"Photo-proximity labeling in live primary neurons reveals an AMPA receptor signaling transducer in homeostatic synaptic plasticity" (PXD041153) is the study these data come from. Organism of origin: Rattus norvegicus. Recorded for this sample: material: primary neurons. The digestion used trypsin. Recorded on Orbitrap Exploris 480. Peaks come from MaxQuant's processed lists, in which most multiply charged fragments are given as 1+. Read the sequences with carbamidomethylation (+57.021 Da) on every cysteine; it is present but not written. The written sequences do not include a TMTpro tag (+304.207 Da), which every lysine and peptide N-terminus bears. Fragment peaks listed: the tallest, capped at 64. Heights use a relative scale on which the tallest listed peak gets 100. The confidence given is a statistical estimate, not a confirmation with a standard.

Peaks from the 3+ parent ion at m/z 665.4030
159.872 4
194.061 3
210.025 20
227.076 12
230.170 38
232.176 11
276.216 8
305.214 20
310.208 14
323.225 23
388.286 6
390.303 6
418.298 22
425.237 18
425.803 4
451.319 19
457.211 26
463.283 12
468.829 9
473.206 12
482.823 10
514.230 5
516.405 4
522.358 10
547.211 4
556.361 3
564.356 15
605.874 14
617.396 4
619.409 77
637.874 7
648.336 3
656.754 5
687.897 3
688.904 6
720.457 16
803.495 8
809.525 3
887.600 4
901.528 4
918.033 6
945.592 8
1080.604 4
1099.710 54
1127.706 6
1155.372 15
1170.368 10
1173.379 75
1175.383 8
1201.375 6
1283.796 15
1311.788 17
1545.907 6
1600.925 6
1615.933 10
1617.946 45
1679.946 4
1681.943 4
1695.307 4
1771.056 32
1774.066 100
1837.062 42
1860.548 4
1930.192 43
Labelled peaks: y1 +K at 451.319; y2 +A at 522.358; y3 +P at 619.409; y3^2 at 310.208; y4 +T at 720.457; b1 +L at 418.298; b2^2 +K at 425.803; b3^2 +N at 482.823; b4 +Y at 1127.706; b4^2 at 564.356; b5^2 +M(+15.99) at 637.874; y5-64 at 803.495; y7-64 at 1080.604; b6-64 at 1311.788; a1 at 390.303; a4 at 1099.710; tag ion at 305.214
Candidate peptides: {"LKNYM(+15.99)TPAK": 0.99}
Elemental formula: C72[13C]21H155N15[15N]6O23S | Intensity explained: 30% | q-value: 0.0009 | Stretches of unproven order: none